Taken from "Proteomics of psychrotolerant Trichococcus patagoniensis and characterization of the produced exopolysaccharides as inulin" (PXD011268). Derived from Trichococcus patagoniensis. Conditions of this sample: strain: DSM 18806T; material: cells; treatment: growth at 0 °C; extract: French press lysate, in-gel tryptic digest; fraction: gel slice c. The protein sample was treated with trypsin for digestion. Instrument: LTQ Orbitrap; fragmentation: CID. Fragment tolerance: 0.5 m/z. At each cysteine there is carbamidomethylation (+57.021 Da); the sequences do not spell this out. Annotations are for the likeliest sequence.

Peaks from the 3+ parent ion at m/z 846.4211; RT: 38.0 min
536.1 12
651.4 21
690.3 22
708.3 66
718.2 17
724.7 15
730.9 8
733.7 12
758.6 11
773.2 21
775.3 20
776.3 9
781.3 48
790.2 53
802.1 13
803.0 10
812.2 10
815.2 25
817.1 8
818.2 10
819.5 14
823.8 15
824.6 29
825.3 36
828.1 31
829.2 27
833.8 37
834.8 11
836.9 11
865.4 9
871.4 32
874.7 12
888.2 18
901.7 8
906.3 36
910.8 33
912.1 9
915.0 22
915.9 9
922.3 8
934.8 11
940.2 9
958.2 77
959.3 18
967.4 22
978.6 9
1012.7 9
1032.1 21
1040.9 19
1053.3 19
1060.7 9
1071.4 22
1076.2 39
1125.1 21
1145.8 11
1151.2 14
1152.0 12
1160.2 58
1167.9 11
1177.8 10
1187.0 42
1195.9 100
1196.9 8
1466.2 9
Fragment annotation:
y6: 651.4
y7: 708.3
y8: 871.4
y9: 958.2
y10: 1071.4
b7: 775.3
b14^2: 790.2
b15^2: 833.8
b20^2: 1125.1
b21^2: 1160.2
b22^2: 1195.9
y7-18: 690.3
b14-18^2: 781.3
b18-18^2: 978.6
b22-18^2: 1187.0
b7+i: 776.3
y9+i: 959.3
Rank 1: GFIRAETVSYNDLLSYGSM(ox)QAAK (0.99)
Modifications: oxidation on M19 | Molecular formula: C111H173N29O37S | Error: +5.8 ppm | Bonds covered: 9 of 22 | Protein match: Ribosome-binding ATPase YchF (ychF, A0A2T5IIE0) | Residues: 318-340 | Protein's organism: Trichococcus patagoniensis | Order not fixed by the main ion series: G1-T7, V8-L13, S18-Q20